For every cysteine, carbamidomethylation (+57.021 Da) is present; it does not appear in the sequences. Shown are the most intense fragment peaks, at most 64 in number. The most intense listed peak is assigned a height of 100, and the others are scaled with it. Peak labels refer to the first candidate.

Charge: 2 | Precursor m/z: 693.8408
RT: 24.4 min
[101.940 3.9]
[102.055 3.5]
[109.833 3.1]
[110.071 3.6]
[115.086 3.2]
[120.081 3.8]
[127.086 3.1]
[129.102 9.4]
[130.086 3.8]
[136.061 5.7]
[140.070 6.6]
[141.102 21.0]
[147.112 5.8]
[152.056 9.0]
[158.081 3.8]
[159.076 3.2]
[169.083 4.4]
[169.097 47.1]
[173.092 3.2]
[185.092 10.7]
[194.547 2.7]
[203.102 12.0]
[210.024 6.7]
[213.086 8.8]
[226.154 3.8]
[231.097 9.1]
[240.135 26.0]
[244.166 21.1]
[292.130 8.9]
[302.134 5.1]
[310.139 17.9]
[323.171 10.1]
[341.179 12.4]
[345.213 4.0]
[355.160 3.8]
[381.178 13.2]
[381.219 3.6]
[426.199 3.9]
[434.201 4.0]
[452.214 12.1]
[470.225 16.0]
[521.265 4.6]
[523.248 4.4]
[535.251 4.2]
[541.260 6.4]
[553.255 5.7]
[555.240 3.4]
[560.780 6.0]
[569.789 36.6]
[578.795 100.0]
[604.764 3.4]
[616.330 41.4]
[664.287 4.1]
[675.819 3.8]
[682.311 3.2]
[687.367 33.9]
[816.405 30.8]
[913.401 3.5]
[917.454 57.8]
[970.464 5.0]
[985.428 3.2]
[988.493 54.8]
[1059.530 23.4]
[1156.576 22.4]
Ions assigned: 147.112: y1 +K; 244.166: y2 +P; 345.213: y3 +T; 616.330: y6 +PSS; 687.367: y7 +A; 816.405: y8 +E; 917.454: y9 +T; 988.493: y10 +A; 1059.530: y11 +A; 1156.576: y12 +P; 578.795: y12^2+; 231.097: b2 +ET; 470.225: b5 +PAA; 129.102: y1-18; 130.086: y1-17; 226.154: y2-18; 521.265: y11-18^2+; 569.789: y12-18^2+; 213.086: b2-18; 310.139: b3-18; 381.178: b4-18; 452.214: b5-18; 553.255: b6-18; 102.055: a1; 203.102: a2; 141.102: int PA-28; 169.097: int PA; 173.092: int AT; 185.092: int PS; 240.135: int PAA; 302.134: int ATE; 341.179: int TPAA; 541.260: int PAATEA
Top candidate: ETPAATEAPSSTPK (confidence 0.99)
Modifications: none
Calculated mass: 1385.6674 Da
Share of listed intensity explained: 83%
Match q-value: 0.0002
From protein: Brain acid soluble protein 1 (BASP1, P80723)
Neutral mass: 1385.667 Da
Stretches of unproven order: E1-T2, P9-S11

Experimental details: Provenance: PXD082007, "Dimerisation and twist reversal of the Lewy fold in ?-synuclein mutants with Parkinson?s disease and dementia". Organism(s): Homo sapiens. Sarkosyl-insoluble pellets dissolved in hexafluoroisopropanol, dried, reduced/alkylated in urea, digested with Lys-C then trypsin, desalted on C18/Poros R3 stage tips; label-free LC-MS/MS on Q Exactive Plus Orbitrap. Proteins were cut into peptides with trypsin. Frag. method: HCD.